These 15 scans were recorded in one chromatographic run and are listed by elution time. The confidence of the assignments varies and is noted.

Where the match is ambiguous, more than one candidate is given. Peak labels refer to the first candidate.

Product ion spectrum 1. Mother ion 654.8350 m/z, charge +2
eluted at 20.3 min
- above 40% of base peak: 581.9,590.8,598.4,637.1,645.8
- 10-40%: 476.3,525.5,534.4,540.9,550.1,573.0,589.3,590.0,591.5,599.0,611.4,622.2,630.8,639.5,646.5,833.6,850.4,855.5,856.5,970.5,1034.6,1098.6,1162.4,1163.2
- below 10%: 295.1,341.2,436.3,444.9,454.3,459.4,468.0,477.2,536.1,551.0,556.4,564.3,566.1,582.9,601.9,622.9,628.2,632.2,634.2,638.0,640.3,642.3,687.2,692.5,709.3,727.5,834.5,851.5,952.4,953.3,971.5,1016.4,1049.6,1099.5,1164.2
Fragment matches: y4 (459.4), b5 (476.3), b5 13C (477.2), y10++ (550.1), y5-NH3 (556.4), b11++ (581.9), y11++ (598.4), b6 (639.5), b6 13C (640.3), prec-H2O++ (645.8), y7 (833.6), y7 13C (834.5), b8 (850.4), b8 13C (851.5), y8 (970.5), y8 13C (971.5), b10-H2O (1016.4), b10 (1034.6), y10 (1098.6), y10 13C (1099.5), b11 (1162.4), b11 13C (1163.2)
First choice: LPGADYPNPSKK with a sodium ion in place of a proton (+21.982 Da) (unlocalised)
Assignment confidence: 90%

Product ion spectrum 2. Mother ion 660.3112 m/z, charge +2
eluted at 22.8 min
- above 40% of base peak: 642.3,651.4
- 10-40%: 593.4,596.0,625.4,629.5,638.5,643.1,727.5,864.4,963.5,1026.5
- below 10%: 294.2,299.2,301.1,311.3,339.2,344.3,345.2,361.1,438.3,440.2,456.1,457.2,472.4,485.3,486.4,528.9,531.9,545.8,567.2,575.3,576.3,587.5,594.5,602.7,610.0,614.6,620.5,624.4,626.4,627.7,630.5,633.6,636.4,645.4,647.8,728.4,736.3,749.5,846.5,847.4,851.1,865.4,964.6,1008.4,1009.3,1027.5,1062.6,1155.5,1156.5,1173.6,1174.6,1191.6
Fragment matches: y2 (294.2), b4-H2O (339.2), y10++ (531.9), b6-H2O (575.3), b6-H2O 13C (576.3), b6 (593.4), b6 13C (594.5), y12++ (596.0), prec-H2O++ (651.4), y7 (727.5), y7 13C (728.4), b8-H2O (749.5), y8 (864.4), y8 13C (865.4), y9 (963.5), y9 13C (964.6), b11 (1026.5), b11 13C (1027.5), y10 (1062.6), b12-H2O (1155.5)
First choice: EGAVVDSSTSAFK and a sodium ion in place of a proton (+21.982 Da), position not fixed by the fragments
Assignment confidence: 90%

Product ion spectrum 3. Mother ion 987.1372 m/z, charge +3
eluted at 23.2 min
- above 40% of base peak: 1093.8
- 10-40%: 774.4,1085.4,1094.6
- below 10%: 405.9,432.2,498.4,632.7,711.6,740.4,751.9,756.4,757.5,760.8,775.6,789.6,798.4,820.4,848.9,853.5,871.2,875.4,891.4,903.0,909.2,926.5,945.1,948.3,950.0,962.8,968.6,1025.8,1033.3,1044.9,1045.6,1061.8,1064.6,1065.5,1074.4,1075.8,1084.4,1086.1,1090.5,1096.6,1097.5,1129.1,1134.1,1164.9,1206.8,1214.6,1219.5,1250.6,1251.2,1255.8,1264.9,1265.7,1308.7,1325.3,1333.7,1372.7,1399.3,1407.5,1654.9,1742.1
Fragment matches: b8-H2O (756.4), b8 (774.4), b8 13C (775.6), y17++ (848.9), b9-H2O (853.5), b10 (968.6), y21++ (1044.9), b22++ (1064.6), y22-NH3++ (1085.4), y11 (1090.5), y22++ (1093.8), b23++ (1129.1), y23-H2O++ (1134.1), y12 (1219.5), y26++ (1250.6), b26++ (1264.9), b28-H2O++ (1333.7)
First choice: SKEN[Deamidated]GSAVPPPPTTAGTM[Oxidation]EGNSEAVTGVEK
Assignment confidence: 90%

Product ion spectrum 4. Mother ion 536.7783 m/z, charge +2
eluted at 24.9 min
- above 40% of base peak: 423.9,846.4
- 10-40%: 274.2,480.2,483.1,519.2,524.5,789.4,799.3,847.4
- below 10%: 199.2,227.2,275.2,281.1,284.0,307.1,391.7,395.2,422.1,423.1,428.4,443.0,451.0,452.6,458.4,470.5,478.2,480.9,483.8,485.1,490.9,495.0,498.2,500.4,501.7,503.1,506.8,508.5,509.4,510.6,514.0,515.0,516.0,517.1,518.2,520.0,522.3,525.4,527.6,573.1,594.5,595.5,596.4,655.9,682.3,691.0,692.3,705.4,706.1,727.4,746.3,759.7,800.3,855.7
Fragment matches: a2 (199.2), b2 (227.2), y2 (274.2), y6++ (395.2), y7++ (423.9), y8++ (480.2), prec-H2O++ (527.6), y6 (789.4), b7 (799.3), b7 13C (800.3), y7 (846.4), y7 13C (847.4)
First choice: ILGPE[Methyl]C[Carbamidomethyl]DVR
Assignment confidence: 75%
Not ruled out: ILGPEC[Carbamidomethyl]D[Methyl]VR (15%)

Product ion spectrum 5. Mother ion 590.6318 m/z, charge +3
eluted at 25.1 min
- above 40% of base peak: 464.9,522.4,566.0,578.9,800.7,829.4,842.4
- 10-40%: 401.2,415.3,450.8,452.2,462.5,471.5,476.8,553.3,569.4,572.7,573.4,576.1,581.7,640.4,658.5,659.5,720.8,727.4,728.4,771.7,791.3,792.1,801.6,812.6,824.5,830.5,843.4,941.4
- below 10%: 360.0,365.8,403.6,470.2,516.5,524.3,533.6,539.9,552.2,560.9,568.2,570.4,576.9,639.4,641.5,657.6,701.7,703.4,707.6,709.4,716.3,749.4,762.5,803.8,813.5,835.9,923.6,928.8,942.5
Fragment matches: b7++ (365.8), b8++ (415.3), y4 (452.2), b9++ (464.9), y9++ (471.5), b10++ (522.4), y5 (553.3), b11++ (566.0), y6 (640.4), y6 13C (641.5), b14++ (703.4), y7-H2O (709.4), y7 (727.4), y7 13C (728.4), y15++ (800.7), b16++ (812.6), b8 (829.4), b8 13C (830.5), y16++ (835.9), y8 (842.4), y8 13C (843.4), y9 (941.4), y9 13C (942.5)
First choice: VAC[Carbamidomethyl]KE[Methyl]GAVVDSSTSAFK
Assignment confidence: 70%
Not ruled out: VAC[Carbamidomethyl]K[Methyl]EGAVVDSSTSAFK (15%)

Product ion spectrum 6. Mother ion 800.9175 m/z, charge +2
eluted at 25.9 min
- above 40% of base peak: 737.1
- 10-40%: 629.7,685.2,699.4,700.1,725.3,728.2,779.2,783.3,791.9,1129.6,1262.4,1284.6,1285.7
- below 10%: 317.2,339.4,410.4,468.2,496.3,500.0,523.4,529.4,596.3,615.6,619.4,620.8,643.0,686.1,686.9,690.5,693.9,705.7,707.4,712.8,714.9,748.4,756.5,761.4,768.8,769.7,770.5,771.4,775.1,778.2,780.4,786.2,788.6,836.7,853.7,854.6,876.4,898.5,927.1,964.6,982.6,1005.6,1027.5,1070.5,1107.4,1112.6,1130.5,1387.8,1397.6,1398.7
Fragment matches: y3 (317.2), b5 (619.4), y11++ (629.7), b11++ (643.0), y12-H2O++ (685.2), y12++ (693.9), b12++ (699.4), y7-H2O (707.4), y7 (725.3), b6 (748.4), prec-H2O++ (791.9), b7 (876.4), y9-H2O (964.6), y9 (982.6), b8 (1027.5), y10-NH3 (1112.6), y10 (1129.6), y10 13C (1130.5), b11 (1284.6), b11 13C (1285.7), b12 (1397.6), b12 13C (1398.7)
First choice: TIEKFEKEAADIGK + a sodium ion in place of a proton (+21.982 Da) (site open)
Assignment confidence: 90%

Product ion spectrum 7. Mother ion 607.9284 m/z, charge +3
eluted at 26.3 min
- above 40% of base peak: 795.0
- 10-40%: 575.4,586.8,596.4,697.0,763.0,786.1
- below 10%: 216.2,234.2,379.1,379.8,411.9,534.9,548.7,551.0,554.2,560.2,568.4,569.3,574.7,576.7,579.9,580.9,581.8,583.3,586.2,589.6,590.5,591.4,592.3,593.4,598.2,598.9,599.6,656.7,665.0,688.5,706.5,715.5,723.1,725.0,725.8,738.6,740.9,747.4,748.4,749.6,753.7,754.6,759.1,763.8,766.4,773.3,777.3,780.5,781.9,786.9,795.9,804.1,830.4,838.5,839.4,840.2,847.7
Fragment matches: y2 (234.2), y12++ (697.0), y13++ (747.4), b15-H2O++ (786.1), b15++ (795.0), y14++ (804.1), b16++ (838.5)
First choice: GSALTPINM[Oxidation]ESGNFDSK with a calcium ion in place of two protons (+37.947 Da); the site is not settled
Assignment confidence: 30%

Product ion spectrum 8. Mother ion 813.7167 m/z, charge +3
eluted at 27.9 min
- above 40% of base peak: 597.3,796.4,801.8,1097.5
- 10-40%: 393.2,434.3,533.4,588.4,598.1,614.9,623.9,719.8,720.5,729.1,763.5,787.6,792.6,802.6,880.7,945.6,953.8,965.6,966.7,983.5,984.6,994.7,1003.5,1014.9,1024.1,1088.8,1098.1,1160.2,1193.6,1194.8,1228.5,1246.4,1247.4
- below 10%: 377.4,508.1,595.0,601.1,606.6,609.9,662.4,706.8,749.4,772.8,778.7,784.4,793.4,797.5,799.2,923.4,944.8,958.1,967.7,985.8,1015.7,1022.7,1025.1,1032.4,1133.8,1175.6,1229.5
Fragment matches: b3 (393.2), y4 (434.3), b4 (508.1), y5 (533.4), y11-H2O++ (588.4), y11++ (597.3), b12-H2O++ (614.9), b12++ (623.9), y6 (662.4), b14-H2O++ (719.8), b14++ (729.1), y7 (763.5), y18++ (923.4), b18++ (953.8), y9-H2O (965.6), y19++ (966.7), y9 (983.5), y9 13C (984.6), b19-H2O++ (994.7), b19++ (1003.5), y20++ (1024.1), b20++ (1032.4), y21++ (1097.5), y11-H2O (1175.6), y11 (1193.6), y11 13C (1194.8), b12 (1246.4), b12 13C (1247.4)
First choice: C[Propionamide]AFDSTTHGPGTPLYGTEVGTTR
Assignment confidence: 75%

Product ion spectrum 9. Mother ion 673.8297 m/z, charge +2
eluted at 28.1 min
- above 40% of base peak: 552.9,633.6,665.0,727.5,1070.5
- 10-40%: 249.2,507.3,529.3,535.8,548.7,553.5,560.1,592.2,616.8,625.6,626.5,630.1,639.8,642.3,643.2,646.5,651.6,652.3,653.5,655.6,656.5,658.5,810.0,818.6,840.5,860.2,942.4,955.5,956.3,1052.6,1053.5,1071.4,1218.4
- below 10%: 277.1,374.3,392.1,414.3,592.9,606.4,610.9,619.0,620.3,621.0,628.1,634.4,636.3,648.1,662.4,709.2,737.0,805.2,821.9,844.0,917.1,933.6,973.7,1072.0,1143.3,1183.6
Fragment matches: none
First choice: no peptide assigned

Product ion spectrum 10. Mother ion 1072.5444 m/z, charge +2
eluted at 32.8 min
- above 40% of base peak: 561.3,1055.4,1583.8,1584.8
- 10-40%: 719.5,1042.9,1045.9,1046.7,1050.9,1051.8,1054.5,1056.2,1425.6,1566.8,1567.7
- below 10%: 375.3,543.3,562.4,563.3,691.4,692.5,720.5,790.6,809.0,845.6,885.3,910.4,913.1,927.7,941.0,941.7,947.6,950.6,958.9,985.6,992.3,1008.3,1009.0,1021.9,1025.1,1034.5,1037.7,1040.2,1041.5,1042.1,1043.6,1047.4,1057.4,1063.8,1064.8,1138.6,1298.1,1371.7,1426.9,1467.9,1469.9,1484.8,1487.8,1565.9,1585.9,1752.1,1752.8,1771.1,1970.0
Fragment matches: y3 (375.3), y5-H2O (543.3), y5 (561.3), y5 13C (562.4), a6 (691.4), b6 (719.5), b6 13C (720.5), y15++ (845.6), a8 (941.7), y17++ (958.9), prec-H2O++ (1063.8), y13 (1425.6), b14-H2O (1565.9), b14-NH3 (1566.8), b14-NH3 13C (1567.7), b14 (1583.8), b14 13C (1584.8), b18 (1970.0)
First choice: LNNILEHISIQGNDGETVR plus a sodium ion in place of a proton (+21.982 Da), site not determined
Assignment confidence: 90%

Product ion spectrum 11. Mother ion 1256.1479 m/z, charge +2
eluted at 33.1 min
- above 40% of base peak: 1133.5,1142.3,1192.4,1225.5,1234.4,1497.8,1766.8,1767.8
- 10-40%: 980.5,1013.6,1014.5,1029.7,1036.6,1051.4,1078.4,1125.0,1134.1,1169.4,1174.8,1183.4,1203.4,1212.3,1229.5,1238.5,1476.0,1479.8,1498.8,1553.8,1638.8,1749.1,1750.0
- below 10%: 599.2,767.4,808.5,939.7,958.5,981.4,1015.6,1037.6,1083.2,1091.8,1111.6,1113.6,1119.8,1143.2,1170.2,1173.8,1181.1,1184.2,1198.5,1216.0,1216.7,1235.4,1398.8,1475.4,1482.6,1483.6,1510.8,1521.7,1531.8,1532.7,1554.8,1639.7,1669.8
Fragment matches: none
First choice: no confident match

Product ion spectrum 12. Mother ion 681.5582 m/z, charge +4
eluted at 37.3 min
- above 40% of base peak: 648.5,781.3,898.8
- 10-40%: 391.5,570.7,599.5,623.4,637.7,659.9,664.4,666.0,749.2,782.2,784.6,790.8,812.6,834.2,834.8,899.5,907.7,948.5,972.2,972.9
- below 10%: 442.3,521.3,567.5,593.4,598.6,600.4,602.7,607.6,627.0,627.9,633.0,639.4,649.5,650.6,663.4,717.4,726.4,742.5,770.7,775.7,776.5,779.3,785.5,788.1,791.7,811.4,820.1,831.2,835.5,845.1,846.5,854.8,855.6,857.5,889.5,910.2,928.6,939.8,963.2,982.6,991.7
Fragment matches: b11++ (648.5), b6 (742.5), b13++ (749.2), y7 (781.3), y7 13C (782.2), b14++ (784.6), b7-H2O (811.4), b15++ (834.2), y15++ (854.8), y16++ (898.8), b16++ (907.7), b8 (928.6), b17++ (972.2)
First choice: AYHEQLSVSEISNAVFEPASM[Oxidation]MTK with a calcium ion in place of two protons (+37.947 Da); the site is not settled
Assignment confidence: 20%
Not ruled out: AYHEQLSVSEISNAVFEPASMM[Oxidation]TK plus a calcium ion in place of two protons (+37.947 Da), site not determined (20%)

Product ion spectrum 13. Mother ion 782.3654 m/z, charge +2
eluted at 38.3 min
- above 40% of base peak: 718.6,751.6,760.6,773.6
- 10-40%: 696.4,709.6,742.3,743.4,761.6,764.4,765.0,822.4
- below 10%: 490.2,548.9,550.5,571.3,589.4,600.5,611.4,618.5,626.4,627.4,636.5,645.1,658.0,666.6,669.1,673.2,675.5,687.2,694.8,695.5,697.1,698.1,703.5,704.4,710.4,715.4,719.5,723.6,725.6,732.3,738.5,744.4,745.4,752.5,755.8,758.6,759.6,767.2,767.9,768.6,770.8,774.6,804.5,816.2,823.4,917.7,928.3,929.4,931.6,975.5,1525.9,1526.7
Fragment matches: b4 (490.2), b5-H2O (571.3), b5 (589.4), y10++ (611.4), b6 (742.3), b6 13C (743.4), prec-H2O++ (773.6), y7-H2O (804.5), y7 (822.4), y7 13C (823.4), b7 (928.3), b7 13C (929.4)
First choice: TIQFVDWSPTGFK, carrying a calcium ion in place of two protons (+37.947 Da) at an undetermined site
Assignment confidence: 90%

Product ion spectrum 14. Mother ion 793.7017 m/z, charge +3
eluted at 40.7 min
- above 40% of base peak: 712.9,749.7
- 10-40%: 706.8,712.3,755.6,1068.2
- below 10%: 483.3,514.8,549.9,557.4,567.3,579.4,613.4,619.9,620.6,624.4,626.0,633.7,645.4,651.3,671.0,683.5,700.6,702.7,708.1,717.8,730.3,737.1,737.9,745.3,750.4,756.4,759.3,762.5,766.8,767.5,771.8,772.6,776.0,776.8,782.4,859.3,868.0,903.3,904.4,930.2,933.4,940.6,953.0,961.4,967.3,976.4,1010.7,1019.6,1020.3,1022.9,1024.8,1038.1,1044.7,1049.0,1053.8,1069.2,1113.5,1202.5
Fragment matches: none
First choice: no confident match

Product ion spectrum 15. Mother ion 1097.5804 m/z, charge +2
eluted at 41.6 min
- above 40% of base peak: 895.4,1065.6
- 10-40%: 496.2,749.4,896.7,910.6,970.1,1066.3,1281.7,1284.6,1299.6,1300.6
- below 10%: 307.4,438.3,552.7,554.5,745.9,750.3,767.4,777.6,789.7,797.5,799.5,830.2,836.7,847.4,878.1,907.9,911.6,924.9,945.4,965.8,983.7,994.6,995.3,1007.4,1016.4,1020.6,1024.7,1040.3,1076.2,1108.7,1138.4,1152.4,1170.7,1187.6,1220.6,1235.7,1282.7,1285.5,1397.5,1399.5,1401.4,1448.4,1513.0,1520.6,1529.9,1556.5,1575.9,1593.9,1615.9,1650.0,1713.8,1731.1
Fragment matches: a8 (767.4), b8-H2O (777.6), y8 (895.4), b9 (910.6), b9 13C (911.6), y17++ (970.1), y9-NH3 (1007.4), y18++ (1020.6), b11-H2O (1152.4), b11 (1170.7), b12-H2O (1281.7), b12-H2O 13C (1282.7), y11 (1284.6), y11 13C (1285.5), b12 (1299.6), b12 13C (1300.6), y12 (1399.5)
First choice: GPTLLEALDM[Oxidation]LEPPVRPSDK
Assignment confidence: 90%

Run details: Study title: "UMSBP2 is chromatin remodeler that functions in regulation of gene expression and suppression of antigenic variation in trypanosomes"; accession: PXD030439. Biological source: Trypanosoma brucei. The study examines whether the Trypanosoma brucei zinc-finger protein UMSBP2 acts as a chromatin remodeler. Proteins binding UMSBP2 were captured from cell lysate on an affinity column carrying UMSBP2, eluted with high salt, separated by SDS-PAGE, and gel bands were identified by LC-MS/MS. Sample conditions: material: cell lysate; treatment: affinity pull-down with TbUMSBP2 bait; extract: high-salt eluate, SDS-PAGE gel band, tryptic digest. Digest: trypsin. Fragment spectra were generated by CID and measured on LTQ Orbitrap. MS2 resolution: low (0.5 m/z tolerance).